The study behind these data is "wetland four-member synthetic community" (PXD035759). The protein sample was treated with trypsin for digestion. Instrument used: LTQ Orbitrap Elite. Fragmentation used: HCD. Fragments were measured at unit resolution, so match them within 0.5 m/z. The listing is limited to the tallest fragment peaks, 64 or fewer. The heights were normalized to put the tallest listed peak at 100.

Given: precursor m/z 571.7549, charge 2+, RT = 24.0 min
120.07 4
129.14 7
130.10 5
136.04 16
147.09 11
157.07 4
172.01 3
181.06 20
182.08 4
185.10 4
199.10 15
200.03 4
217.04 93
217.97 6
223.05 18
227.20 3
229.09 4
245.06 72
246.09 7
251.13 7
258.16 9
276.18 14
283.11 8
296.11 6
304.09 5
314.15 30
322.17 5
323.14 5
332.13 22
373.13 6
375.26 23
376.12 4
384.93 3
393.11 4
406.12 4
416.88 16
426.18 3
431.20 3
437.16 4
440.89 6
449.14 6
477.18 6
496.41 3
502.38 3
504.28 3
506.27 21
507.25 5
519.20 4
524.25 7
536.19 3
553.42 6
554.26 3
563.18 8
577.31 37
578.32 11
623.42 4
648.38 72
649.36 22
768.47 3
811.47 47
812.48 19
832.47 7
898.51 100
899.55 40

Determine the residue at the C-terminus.
Lysine, i.e. K.

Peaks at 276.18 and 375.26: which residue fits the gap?
The observed gap, 99.08, agrees with the residue mass of valine (V), 99.07.

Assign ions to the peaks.
y1-H2O (129.14), imm(Y) (136.04), y1 (147.09), a2 (217.04), b2-H2O (227.20), b2 (245.06), y2-H2O (258.16), y2 (276.18), a3 (304.09), b3-H2O (314.15), b3 (332.13), y3 (375.26), y3 iso1 (376.12), b4-H2O (477.18), y4 (506.27), y4 iso1 (507.25), y5 (577.31), y5 iso1 (578.32), y6 (648.38), y6 iso1 (649.36), y7 (811.47), y7 iso1 (812.48), y8 (898.51), y8 iso1 (899.55)

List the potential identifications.
* DESYAAMVEK (confident)

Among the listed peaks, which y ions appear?
y1, y2, y3, y4, y5, y6, y7 and y8.

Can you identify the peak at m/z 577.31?
Ion: y5. m/z: 577.31. Corresponds to the last 5 residues (AMVEK), charge 1+.

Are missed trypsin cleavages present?
Missed cleavages: none.